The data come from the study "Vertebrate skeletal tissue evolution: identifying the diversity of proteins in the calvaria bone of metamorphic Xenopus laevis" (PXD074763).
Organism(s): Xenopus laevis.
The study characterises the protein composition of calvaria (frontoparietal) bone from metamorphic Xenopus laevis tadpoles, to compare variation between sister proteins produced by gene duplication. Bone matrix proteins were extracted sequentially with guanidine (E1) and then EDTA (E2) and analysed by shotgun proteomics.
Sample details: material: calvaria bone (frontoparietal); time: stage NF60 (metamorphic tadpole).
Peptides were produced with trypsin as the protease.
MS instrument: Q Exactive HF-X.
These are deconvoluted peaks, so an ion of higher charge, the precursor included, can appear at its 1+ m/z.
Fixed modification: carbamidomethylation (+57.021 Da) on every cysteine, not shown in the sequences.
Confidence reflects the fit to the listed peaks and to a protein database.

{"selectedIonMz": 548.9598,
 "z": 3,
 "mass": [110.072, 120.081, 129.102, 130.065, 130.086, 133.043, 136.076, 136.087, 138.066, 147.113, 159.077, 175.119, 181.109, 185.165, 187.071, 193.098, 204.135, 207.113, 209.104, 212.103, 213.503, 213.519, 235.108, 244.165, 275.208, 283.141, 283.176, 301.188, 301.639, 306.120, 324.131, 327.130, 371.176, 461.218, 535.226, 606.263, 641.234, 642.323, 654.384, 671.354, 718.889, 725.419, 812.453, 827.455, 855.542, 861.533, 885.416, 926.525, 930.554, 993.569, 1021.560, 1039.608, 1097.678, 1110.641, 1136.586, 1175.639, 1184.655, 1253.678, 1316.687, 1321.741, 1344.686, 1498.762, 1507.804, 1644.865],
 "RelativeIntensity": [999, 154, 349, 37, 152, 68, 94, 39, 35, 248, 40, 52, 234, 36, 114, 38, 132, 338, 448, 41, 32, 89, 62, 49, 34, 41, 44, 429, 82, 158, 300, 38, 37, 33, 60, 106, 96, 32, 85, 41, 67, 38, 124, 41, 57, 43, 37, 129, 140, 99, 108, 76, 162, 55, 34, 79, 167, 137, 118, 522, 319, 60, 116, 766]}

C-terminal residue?
The residue is lysine (K).

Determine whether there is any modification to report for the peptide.
No, none.

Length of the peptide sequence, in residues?
Peptide length = 15 residues.

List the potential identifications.
HADPNALVRPLCPGK
Assignment confidence: very strong, 99%
Also possible: none found

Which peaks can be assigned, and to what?
147.11 is y1, 204.14 is y2, 301.19 is y3, 461.22 is y4, 671.35 is y6, 827.46 is y7, 926.53 is y8, 1039.61 is y9, 1110.64 is y10, 1321.74 is y12, 718.89 is y13++, 1507.80 is y14, 209.10 is b2, 324.13 is b3, 535.23 is b5, 606.26 is b6, 1184.66 is b11, 1344.69 is b12, 1498.76 is b14, 129.10 is y1-H2O, 130.09 is y1-NH3, 283.18 is y3-H2O, 306.12 is b3-H2O, 181.11 is a2, 1316.69 is a12, 1644.87 is precursor, 159.08 is int. AD-CO, 187.07 is int. AD, 212.10 is int. PN, 283.14 is int. PNA, 327.13 is int. DPN, 371.18 is int. PLC, 110.07 is Imm-H, 133.04 is Imm-C(cam)